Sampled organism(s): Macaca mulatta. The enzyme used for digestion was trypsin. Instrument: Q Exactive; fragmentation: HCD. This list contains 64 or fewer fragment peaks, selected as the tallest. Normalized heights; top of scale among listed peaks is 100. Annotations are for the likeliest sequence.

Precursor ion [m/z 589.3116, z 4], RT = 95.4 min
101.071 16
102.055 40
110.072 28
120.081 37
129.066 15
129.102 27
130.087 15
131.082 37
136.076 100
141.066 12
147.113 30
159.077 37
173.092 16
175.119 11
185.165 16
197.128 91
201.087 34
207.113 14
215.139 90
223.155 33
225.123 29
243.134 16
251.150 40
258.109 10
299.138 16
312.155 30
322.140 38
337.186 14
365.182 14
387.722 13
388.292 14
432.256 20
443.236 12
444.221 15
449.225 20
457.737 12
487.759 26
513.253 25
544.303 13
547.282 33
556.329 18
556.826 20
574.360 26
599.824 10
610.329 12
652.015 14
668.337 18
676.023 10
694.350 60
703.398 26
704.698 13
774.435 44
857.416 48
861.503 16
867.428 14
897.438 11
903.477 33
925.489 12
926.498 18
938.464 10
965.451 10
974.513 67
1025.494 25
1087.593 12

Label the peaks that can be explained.
101.071: imm. Q; 102.055: a1; 129.102: y1-H2O; 130.087: y1-NH3; 147.113: y1; 215.139: a2; 225.123: b2-H2O; 243.134: b2; 312.155: b3-H2O; 387.722: y7++; 388.292: y3; 443.236: y8-H2O++; 444.221: int. SAER; 487.759: y9++; 544.303: y10++; 574.360: y5; 599.824: y11-NH3++; 652.015: y17+++; 668.337: b6-H2O; 703.398: y6; 704.698: y19+++; 774.435: y7; 903.477: y8; 974.513: y9; 1087.593: y10

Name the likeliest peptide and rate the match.
ELSAERPLNEQIAEAEADKIK
Estimated probability: 0.99
Also possible: nothing close
Probably mixed in: TGYYFDGISR/2 at m/z 589.78, with 159.077: b2; 175.119: y1; 322.140: b3; 432.256: y4; 547.282: y5; 694.350: y6; 857.416: y7